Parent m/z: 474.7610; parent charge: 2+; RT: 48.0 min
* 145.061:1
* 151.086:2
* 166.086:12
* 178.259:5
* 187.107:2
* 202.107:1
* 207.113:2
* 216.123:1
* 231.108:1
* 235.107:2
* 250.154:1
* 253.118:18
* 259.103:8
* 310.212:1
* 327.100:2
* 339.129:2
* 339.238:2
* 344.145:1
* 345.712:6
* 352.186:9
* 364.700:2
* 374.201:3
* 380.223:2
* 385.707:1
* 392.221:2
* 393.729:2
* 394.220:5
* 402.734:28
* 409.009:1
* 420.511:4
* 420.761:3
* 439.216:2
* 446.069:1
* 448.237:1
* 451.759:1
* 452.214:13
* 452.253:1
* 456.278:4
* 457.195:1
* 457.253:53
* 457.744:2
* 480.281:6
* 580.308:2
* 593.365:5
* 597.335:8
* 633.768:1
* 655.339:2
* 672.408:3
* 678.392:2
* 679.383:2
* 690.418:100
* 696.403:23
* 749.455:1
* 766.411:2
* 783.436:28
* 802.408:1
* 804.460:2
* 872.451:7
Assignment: SGNPIKVSF, probability 0.99
Modifications: none | Theoretical neutral mass: 947.5076 Da | Mass error: -0.2 ppm | Share of listed intensity explained: 72% | Source protein: RNA-binding protein FUS (FUS, P35637) | Location: 360-368 | Precursor neutral mass: 947.507 Da
Identified fragments: 145.06 b2, 166.09 y1, 187.11 internal VS, 231.11 a3, 235.11 y2-H2O, 253.12 y2, 259.10 b3, 339.13 b4-NH3, 339.24 internal PIK, 345.71 y6++, 352.19 y3, 392.22 b8++, 393.73 y7-H2O++, 394.22 y7-NH3++, 402.73 y7++, 452.21 b5-NH3, 480.28 y4, 580.31 b6-NH3, 593.37 y5, 597.34 b6, 672.41 y6-H2O, 678.39 b7-H2O, 690.42 y6, 696.40 b7, 766.41 b8-NH3, 783.44 b8, 804.46 y7

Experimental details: Taxon: Homo sapiens. Sample details: material: brain tumor tissue; clinical group: medulloblastoma; extract: HLA class I immunoprecipitation (W6/32). These are peptides measured without any protease digest. For these measurements the instrument was Orbitrap Fusion Lumos and fragmentation was done by CID.